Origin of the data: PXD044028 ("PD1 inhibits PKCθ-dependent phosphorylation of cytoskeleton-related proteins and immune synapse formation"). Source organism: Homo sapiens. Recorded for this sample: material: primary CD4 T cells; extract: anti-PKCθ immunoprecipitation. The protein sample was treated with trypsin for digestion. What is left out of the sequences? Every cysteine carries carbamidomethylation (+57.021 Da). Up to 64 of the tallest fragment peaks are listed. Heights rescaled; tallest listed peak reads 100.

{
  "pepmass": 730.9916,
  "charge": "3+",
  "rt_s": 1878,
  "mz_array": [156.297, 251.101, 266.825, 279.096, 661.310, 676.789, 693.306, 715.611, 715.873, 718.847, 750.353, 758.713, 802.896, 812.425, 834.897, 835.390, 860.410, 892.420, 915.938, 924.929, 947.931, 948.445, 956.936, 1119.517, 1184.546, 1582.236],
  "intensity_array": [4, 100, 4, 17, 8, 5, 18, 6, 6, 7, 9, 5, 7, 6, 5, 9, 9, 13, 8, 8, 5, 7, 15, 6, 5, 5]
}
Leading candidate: DYEDGILHENETSHEM[+15.9949]KK - 90%
Formula: C91H139N25O36S | Mass error: -0.3 ppm
What each peak is: a2 251.10 | y11++ 693.31 | b2 279.10 | y16++ 956.94 | y15++ 892.42 | y15-CH4SO++ 860.41 | y11-CH4SO++ 661.31 | y9 1119.52 | y7-CH4SO 812.43 | y14++ 834.90 | y10-CH4SO 1184.55 | y16-H2O++ 947.93